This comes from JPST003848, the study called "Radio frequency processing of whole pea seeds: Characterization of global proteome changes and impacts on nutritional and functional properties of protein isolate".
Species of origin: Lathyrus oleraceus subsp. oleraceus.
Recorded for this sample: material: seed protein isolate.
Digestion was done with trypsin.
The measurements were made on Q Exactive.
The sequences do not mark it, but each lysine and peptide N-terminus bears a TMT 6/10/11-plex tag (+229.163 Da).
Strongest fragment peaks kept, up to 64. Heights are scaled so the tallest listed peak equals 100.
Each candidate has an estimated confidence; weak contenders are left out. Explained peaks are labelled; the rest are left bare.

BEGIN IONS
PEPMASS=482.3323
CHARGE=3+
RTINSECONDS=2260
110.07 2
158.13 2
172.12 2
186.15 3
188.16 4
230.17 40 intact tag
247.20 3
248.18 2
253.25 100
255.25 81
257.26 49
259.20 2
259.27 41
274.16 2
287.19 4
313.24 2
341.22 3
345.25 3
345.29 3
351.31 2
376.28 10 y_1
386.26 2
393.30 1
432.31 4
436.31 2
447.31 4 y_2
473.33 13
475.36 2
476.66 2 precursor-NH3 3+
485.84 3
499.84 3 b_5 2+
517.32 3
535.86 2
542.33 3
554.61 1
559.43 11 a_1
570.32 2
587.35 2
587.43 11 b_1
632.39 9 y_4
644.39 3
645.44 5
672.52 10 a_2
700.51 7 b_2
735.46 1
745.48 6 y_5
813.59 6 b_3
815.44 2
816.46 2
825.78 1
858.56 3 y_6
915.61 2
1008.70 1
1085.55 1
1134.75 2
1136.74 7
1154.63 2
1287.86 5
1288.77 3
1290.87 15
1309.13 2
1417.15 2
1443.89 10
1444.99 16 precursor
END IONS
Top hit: KILGQAK (90%)
Modifications: only the fixed ones | Theoretical neutral mass: 1443.9746 Da | Mass error: +0.3 ppm | Cleavages seen: 5 of 6 | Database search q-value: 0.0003 | Stretches of unproven order: G4-Q5